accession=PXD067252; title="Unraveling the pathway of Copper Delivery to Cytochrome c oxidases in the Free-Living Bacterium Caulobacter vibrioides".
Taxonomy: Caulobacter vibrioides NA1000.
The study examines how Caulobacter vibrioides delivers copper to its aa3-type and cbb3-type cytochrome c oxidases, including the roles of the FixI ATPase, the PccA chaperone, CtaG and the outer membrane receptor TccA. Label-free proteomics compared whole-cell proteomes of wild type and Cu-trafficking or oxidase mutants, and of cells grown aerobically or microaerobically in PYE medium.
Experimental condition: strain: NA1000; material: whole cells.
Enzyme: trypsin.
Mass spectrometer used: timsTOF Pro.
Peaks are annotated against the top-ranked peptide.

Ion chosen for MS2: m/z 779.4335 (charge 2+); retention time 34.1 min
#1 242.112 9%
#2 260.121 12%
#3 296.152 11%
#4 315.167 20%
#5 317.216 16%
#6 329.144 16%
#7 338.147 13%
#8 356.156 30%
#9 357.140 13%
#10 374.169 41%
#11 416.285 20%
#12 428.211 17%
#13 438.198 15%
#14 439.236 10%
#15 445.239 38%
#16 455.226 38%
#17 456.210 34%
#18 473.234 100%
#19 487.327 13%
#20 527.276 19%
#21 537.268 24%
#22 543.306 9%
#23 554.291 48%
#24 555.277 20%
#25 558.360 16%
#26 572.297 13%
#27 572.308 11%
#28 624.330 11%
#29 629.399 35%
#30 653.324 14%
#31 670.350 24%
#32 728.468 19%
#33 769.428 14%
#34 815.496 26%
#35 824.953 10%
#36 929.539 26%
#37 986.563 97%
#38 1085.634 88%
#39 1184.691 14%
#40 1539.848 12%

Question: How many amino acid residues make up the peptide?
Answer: Its length is 17 residues.

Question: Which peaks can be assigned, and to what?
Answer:
317.216 y3 +VAK
416.285 y4 +V
487.327 y5 +A
558.360 y6 +A
629.399 y7 +A
728.468 y8 +V
815.496 y9 +S
929.539 y10 +N
986.563 y11 +G
1085.634 y12 +V
1184.691 y13 +V
260.121 b3 +SAT
374.169 b4 +N
473.234 b5 +V
572.308 b6 +V
242.112 b3-H2O
356.156 b4-H2O
357.140 b4-NH3
455.226 b5-H2O
456.210 b5-NH3
554.291 b6-H2O
555.277 b6-NH3
445.239 a5
315.167 internal TNV

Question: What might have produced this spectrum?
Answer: SATNVVGNSVAAAVVAK
How sure: confident
Other candidates: none